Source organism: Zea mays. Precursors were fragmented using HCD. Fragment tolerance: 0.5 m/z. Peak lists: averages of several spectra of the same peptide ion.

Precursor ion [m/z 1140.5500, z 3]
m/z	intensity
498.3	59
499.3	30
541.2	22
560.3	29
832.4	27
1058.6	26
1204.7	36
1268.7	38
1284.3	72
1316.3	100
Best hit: DIMEMVAPAGPM(+15.99)YQAGTLSGN(+0.98)PLAM(+15.99)TAGIHTLK (15%); alternatively DIMEM(+15.99)VAPAGPMYQAGTLSGN(+0.98)PLAM(+15.99)TAGIHTLK (15%); alternatively DIM(+15.99)EMVAPAGPMYQAGTLSGN(+0.98)PLAM(+15.99)TAGIHTLK (10%); alternatively DIMEMVAPAGPM(+15.99)YQ(+0.98)AGTLSGNPLAM(+15.99)TAGIHTLK (10%)
Matched peaks, assuming the first:
498.3	59	y4
499.3	30	unknown
541.2	22	unknown
560.3	29	unknown
832.4	27	unknown
1058.6	26	y10
1204.7	36	unknown
1268.7	38	y12
1284.3	72	unknown
1316.3	100	unknown